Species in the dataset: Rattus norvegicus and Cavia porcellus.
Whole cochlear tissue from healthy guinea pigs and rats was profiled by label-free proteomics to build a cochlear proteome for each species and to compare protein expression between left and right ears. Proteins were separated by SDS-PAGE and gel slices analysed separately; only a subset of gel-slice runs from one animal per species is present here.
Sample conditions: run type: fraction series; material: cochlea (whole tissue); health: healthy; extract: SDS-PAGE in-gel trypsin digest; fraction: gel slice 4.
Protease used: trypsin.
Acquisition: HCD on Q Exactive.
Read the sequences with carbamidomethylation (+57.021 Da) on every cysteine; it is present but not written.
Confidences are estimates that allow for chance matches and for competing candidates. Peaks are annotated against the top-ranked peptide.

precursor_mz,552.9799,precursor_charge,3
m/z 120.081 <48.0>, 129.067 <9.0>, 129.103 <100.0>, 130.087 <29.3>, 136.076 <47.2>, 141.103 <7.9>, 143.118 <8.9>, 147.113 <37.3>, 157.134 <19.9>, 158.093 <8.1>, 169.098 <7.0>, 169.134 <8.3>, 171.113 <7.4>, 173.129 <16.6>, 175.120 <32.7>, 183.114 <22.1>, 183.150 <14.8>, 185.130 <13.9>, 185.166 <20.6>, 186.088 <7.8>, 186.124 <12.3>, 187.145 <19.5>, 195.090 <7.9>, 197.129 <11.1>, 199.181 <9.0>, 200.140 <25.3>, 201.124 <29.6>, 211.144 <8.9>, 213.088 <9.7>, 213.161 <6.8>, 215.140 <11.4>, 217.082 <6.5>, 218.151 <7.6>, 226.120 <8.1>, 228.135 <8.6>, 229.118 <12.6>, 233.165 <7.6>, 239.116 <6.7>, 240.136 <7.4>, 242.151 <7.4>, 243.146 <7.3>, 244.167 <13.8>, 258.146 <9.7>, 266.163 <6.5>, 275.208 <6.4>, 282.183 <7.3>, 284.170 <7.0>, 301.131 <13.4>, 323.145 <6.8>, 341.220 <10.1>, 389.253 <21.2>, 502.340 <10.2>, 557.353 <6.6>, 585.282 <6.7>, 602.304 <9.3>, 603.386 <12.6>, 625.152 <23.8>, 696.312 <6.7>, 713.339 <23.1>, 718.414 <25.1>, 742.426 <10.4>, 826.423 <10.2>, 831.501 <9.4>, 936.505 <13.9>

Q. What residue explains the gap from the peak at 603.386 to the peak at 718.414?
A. The gap comes to 115.028. The residue that fits is aspartate (D), residue mass 115.027.

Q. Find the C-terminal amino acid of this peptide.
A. Residue: lysine (K).

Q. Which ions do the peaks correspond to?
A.
147.113  y(1)
275.208  y(2)
389.253  y(4)
502.340  y(5)
603.386  y(6)
718.414  y(7)
831.501  y(8)
228.135  b(2)
585.282  b(5)
713.339  b(6)
826.423  b(7)
129.103  y(1)-H2O
130.087  y(1)-NH3
696.312  b(6)-NH3
200.140  a(2)
243.146  int GGK
323.145  int HGQ
136.076  immonium Y

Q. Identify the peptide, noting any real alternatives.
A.
1. NLYHGQILDTLGGKK (confidence 0.99)